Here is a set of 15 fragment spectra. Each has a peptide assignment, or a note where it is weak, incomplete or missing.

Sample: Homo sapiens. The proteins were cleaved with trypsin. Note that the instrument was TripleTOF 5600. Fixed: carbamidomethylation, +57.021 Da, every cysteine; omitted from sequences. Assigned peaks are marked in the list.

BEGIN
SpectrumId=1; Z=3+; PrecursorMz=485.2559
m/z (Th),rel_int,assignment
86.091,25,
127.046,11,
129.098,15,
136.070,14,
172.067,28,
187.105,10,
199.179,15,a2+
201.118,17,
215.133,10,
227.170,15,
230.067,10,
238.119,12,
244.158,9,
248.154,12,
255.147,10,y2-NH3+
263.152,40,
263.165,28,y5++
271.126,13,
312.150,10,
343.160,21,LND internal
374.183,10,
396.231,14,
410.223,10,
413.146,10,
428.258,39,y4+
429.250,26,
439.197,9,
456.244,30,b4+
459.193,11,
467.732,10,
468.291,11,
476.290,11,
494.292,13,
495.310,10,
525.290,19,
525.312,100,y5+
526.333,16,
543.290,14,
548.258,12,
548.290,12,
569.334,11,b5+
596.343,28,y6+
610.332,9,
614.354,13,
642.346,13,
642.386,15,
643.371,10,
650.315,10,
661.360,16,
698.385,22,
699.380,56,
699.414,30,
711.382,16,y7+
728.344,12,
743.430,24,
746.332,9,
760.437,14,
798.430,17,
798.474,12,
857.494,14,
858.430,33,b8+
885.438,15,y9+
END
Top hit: ILNDLSSDAPGVPR (good, 90%)
Precursor neutral mass: 1452.746 Da

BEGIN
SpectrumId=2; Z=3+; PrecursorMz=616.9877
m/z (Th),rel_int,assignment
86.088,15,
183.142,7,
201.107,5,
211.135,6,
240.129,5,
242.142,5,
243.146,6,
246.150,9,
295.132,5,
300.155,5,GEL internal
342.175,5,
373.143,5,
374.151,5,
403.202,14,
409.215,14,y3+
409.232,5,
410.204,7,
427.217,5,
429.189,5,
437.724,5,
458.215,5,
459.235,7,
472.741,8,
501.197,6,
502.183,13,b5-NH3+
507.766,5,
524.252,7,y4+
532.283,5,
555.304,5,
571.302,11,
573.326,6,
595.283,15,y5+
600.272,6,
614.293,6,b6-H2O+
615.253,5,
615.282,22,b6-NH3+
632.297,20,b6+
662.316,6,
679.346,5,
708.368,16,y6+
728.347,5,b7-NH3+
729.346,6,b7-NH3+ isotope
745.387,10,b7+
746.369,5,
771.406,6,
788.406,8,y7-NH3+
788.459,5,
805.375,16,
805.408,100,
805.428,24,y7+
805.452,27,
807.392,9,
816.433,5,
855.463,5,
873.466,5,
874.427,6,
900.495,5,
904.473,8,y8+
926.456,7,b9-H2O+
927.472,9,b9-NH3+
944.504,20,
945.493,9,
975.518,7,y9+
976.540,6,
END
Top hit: QGFGELLQAVPLADSFR selected as M+1 (good, 90%)
Precursor neutral mass: 1847.941 Da (M+1 peak)

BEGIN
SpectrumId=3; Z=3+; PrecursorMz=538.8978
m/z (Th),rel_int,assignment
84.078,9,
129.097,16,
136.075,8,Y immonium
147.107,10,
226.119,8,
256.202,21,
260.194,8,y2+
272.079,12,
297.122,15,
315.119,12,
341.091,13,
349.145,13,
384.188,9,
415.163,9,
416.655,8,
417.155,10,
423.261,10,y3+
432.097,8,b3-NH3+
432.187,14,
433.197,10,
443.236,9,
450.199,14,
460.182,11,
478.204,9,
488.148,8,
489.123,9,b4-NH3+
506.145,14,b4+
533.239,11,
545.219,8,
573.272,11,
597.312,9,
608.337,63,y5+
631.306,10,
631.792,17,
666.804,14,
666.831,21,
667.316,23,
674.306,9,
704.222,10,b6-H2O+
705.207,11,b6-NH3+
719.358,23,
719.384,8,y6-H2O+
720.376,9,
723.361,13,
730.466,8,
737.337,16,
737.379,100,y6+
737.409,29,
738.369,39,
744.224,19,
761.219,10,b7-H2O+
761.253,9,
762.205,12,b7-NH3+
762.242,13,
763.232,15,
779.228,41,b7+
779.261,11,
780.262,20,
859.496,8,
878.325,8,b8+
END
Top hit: QCCGTDGVEANYIK (good, 90%)
Precursor neutral mass: 1613.672 Da

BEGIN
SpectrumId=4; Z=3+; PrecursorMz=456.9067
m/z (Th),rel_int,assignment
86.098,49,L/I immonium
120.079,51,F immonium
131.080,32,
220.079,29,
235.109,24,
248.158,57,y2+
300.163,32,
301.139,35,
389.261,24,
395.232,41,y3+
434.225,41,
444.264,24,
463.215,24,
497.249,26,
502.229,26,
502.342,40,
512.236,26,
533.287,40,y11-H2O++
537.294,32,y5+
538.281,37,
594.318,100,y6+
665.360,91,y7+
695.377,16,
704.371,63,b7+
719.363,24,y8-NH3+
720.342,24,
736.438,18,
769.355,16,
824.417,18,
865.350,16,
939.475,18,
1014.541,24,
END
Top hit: VGEIFSAAGAAFTK (good, 90%)
Precursor neutral mass: 1367.698 Da

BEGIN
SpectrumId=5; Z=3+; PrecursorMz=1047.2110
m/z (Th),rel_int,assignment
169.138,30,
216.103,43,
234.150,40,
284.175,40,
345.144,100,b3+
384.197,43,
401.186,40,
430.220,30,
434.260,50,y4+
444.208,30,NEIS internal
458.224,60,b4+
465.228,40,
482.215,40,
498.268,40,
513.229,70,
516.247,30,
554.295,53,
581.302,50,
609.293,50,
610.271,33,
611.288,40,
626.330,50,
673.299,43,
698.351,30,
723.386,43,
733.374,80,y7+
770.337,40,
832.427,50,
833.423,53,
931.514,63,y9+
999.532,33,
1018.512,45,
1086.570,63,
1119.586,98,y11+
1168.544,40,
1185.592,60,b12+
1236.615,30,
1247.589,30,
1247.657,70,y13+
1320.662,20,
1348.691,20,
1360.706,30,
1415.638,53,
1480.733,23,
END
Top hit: TNEISVIQSGGVPTLPVSLGATSVVNNATVSK (good, 90%)
Precursor neutral mass: 3138.611 Da

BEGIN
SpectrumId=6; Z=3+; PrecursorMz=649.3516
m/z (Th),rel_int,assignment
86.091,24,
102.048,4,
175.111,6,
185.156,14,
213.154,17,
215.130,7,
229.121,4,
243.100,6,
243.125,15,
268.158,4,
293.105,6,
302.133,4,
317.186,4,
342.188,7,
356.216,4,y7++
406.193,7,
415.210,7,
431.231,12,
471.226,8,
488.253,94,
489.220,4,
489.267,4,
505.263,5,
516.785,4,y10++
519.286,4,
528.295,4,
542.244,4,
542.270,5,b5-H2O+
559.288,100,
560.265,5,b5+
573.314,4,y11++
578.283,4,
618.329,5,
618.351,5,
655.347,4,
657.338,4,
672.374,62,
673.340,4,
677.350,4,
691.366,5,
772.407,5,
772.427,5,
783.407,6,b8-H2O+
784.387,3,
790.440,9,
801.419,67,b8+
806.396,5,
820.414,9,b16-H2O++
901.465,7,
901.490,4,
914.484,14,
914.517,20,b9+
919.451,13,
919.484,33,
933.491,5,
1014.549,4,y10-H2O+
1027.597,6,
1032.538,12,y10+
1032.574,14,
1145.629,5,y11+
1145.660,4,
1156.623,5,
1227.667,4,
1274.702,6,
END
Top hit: LTTM[+15.9949]PAGLIYASVSVHAAK (tentative, 60%); something unlisted (tentative, 40%)
Precursor neutral mass: 1945.033 Da

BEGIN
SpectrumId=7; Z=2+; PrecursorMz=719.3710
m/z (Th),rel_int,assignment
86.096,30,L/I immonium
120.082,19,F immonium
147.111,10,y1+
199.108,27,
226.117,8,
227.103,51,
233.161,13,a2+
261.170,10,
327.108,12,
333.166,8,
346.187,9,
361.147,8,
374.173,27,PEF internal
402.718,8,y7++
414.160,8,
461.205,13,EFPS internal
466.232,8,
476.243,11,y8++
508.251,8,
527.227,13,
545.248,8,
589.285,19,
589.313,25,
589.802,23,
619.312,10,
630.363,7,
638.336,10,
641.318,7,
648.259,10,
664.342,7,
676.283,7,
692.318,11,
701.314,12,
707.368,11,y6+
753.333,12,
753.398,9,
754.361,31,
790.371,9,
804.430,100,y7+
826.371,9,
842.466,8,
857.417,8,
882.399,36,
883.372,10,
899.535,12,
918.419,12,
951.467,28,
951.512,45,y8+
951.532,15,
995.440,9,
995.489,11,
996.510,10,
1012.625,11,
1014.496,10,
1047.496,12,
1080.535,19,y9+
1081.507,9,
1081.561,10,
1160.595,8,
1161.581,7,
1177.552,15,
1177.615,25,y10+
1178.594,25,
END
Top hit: FLPEFPSCSLLK (firm, 99%)
Precursor neutral mass: 1436.727 Da

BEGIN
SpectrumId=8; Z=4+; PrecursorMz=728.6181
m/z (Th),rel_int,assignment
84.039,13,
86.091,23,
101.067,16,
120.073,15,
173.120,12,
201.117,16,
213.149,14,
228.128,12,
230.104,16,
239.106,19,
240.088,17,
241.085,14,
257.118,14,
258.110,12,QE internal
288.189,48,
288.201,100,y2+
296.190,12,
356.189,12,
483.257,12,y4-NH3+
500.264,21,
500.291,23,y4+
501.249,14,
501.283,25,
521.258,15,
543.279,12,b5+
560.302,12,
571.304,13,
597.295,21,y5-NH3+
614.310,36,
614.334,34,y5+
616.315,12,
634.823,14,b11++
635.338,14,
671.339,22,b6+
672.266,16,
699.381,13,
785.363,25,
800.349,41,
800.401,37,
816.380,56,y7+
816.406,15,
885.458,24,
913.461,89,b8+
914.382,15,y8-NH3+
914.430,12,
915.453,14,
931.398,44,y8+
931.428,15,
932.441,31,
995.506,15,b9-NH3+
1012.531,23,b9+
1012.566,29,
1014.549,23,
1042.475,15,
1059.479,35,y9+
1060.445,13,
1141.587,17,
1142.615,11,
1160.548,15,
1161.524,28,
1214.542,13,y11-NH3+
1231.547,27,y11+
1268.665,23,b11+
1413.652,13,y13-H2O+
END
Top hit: KPSETQELVQQVLSLATQDSDNPDLR (good, 90%)
Precursor neutral mass: 2910.443 Da

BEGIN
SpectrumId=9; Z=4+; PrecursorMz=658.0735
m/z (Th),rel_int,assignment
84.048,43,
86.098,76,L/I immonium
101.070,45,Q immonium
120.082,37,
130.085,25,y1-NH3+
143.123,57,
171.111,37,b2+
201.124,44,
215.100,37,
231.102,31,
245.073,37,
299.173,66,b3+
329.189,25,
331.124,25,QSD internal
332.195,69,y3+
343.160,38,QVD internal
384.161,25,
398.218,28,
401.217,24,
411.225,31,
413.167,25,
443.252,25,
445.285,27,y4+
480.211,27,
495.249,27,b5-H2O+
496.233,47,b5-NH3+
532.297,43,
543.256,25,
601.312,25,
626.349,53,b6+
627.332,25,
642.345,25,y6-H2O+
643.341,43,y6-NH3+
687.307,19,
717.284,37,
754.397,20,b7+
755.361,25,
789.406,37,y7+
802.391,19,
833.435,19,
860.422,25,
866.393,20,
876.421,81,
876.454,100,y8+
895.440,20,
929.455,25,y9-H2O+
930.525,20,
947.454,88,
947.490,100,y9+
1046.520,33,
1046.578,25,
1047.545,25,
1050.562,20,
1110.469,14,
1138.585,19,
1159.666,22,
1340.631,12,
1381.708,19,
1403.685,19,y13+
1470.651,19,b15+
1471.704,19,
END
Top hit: GLQVDLQSDGAAAEDIVASEQSLGQK (good, 90%)
Precursor neutral mass: 2628.265 Da

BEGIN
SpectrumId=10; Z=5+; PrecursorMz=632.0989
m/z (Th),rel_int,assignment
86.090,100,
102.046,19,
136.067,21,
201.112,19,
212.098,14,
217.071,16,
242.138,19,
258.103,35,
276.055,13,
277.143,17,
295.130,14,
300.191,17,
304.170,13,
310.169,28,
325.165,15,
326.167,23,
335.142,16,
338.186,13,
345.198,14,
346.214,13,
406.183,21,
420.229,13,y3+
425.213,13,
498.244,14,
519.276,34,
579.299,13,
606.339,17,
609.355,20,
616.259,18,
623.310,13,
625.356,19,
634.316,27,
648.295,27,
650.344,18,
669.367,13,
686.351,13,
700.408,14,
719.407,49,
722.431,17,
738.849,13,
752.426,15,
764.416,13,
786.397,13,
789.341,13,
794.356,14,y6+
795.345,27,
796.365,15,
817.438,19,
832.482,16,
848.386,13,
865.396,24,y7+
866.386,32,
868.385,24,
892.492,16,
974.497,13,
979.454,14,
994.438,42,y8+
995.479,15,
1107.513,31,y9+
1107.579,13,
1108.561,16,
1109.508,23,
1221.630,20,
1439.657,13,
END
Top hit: GAEISEENSEGGLHVDLAQIIEACDVCLK (tentative, 60%); something unlisted (tentative, 40%)
Precursor neutral mass: 3155.458 Da

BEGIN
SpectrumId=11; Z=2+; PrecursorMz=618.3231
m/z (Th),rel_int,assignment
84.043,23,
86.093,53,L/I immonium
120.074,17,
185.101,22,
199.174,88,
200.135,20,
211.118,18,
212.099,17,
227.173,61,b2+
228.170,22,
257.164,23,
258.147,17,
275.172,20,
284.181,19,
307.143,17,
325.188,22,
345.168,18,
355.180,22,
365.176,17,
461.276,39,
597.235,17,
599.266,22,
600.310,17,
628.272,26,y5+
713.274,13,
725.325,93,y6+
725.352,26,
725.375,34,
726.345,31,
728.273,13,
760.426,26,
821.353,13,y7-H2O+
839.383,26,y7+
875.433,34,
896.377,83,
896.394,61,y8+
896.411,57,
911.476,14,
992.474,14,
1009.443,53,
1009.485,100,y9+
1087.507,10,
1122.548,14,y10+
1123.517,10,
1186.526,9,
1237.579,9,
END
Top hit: ILIGNPGCTYK (firm, 99%)
Precursor neutral mass: 1234.632 Da

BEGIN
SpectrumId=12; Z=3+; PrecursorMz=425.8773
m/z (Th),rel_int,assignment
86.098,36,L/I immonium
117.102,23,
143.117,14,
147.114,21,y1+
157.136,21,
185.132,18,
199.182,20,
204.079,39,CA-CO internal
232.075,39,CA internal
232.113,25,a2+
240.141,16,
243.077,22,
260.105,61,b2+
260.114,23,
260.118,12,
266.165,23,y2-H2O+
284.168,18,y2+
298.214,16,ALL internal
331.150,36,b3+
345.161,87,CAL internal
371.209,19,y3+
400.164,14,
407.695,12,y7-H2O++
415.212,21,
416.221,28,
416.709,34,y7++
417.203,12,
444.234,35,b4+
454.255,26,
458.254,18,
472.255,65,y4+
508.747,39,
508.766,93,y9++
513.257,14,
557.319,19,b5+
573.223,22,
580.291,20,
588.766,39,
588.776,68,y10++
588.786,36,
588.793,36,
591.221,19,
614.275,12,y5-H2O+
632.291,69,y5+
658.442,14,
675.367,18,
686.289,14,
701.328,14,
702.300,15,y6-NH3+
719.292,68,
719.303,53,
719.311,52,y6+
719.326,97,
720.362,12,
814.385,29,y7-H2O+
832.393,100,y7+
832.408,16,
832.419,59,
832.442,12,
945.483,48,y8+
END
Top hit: VCALLSCTSHK (firm, 99%)
Precursor neutral mass: 1274.610 Da

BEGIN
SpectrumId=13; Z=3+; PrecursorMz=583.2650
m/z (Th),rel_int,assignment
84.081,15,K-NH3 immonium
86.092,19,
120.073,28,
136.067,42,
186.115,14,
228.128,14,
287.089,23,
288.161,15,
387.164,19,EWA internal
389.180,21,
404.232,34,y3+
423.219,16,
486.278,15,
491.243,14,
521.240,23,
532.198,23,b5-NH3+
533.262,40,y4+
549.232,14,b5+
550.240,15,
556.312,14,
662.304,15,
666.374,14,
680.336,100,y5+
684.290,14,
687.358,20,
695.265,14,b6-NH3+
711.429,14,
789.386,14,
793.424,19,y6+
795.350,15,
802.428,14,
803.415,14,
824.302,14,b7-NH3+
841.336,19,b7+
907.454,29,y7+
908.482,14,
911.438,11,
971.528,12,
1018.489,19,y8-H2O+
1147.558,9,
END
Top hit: YDGNVYENLFEWAK (good, 90%)
Precursor neutral mass: 1746.773 Da

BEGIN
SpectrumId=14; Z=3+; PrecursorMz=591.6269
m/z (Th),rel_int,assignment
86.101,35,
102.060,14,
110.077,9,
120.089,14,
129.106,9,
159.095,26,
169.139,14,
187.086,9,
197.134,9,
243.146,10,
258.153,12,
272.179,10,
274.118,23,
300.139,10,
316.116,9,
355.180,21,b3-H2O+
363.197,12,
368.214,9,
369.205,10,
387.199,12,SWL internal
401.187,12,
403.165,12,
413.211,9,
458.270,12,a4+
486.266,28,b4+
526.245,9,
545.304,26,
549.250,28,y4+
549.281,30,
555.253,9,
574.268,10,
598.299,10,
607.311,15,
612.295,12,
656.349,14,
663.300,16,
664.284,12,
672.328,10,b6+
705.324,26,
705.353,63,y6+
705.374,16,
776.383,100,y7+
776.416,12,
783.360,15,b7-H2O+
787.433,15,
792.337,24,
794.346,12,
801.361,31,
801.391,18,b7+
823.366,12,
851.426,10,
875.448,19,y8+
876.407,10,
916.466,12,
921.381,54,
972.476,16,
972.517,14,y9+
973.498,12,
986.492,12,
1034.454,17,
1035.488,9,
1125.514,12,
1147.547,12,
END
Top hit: VSWLGEEPVAGVWSEK (good, 90%)
Precursor neutral mass: 1771.859 Da

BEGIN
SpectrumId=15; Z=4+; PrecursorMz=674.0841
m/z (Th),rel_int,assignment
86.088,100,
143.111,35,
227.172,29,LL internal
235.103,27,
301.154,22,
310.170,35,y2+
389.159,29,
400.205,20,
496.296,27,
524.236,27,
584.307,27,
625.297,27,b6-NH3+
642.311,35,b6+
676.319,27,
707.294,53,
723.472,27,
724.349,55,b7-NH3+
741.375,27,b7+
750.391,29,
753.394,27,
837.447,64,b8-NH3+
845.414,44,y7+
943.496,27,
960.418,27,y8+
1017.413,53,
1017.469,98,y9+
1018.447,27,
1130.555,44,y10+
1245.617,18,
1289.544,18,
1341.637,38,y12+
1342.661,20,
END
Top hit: NNSVVQVLLAAGADPNLGDDFSSVYK (good, 90%)
Precursor neutral mass: 2692.307 Da